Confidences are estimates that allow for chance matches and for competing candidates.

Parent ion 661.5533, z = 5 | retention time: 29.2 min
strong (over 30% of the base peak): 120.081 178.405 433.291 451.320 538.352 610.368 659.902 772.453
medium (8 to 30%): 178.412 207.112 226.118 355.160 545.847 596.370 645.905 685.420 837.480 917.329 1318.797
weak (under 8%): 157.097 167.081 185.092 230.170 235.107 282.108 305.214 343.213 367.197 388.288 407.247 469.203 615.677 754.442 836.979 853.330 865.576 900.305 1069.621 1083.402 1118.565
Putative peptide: (tmtpro)-QK(tmtpro)PQEVPQENGM(ox)EDPSISFSK(tmtpro) (prob. 0.98)
Calculated monoisotopic mass: 3302.7274 Da; Error: +0.8 ppm; Share of listed intensity explained: 78%; Cleavages seen: 10 of 20; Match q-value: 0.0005; Protein match: Nucleolar protein 56 (NOP56, O00567); Position in protein: 485-505; Organism: Homo sapiens; Measured neutral mass: 3302.730 Da
Fragment matches:
451.32: y1 +K(tmtpro)
538.35: y2 +S
685.42: y3 +F
343.21: y3²⁺
772.45: y4 +S
1069.62: y7 +PSI
865.58: b2 +(tmtpro)-QK(tmtpro)
433.29: b2²⁺
545.85: b4²⁺ +PQ
610.37: b5²⁺ +E
1318.80: b6 +V
659.90: b6²⁺
836.98: b9²⁺ +PQE
754.44: y4-H2O
157.10: internal-PS-CO
167.08: internal-PS-H2O
185.09: internal-PS
207.11: internal-SF-CO
226.12: internal-PQ
235.11: internal-SF
355.16: internal-PQE
469.20: internal-PQEN
120.08: immonium F
305.21: cleaved tag
837.48: b9²⁺ M+1

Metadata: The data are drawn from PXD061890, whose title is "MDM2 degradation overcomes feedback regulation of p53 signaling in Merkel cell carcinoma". Organism: Homo sapiens. Digestion protease: trypsin. Fragmentation: HCD; instrument: Orbitrap Fusion Lumos.